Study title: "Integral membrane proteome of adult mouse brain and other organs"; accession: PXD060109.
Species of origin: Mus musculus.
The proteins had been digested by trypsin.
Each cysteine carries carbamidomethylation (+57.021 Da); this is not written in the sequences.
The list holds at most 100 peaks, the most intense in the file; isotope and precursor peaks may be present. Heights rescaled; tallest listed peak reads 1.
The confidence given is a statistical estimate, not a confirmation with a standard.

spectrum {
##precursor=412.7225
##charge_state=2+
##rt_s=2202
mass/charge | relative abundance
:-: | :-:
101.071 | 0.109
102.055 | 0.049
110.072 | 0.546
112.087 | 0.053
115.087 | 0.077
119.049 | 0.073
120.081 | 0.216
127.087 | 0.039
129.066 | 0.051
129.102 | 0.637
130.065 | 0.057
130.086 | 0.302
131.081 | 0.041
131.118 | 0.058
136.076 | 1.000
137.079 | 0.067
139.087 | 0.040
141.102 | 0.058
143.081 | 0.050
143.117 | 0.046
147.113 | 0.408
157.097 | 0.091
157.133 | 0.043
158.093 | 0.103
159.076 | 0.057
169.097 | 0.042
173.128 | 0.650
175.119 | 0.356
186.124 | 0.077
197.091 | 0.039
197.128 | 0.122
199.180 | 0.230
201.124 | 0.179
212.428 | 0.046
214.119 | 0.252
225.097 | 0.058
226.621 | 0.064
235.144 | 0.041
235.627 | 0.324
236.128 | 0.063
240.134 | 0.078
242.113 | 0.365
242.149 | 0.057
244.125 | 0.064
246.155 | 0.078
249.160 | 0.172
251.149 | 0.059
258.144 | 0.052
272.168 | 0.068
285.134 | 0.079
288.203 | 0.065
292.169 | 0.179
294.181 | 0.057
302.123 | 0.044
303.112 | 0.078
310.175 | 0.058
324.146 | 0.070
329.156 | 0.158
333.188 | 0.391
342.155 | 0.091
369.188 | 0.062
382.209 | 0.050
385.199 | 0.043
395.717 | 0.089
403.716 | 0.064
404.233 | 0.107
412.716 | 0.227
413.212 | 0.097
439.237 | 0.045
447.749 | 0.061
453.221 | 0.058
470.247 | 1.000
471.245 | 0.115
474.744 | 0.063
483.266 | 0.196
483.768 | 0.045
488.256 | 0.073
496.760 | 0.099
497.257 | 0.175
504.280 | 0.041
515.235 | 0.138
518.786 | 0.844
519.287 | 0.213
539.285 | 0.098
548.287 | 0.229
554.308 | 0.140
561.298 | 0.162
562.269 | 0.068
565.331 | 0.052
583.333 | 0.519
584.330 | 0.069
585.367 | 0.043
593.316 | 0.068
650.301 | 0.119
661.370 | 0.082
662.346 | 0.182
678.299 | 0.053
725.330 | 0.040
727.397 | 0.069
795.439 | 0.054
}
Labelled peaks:
- y1, 175.12
- y2, 246.16
- y3, 333.19
- y4, 470.25
- y4^2+, 235.63
- y5, 583.33
- y5^2+, 292.17
- b2, 242.11
- y1-17, 158.09
- y4-17, 453.22
- y4-18^2+, 226.62
- a2, 214.12
- precursor-18^2+, 403.72
- immonium H, 110.07
- immonium R-17, 112.09
- y4^2+ isotope, 236.13
Candidate peptides: {"[Formyl]-NVLHSAR": 0.85, "anything else": 0.15}
Modifications: formylation on the N-terminus; Error: +0.5 ppm; Bond coverage: 5 of 6; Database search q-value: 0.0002; Neutral mass: 823.430 Da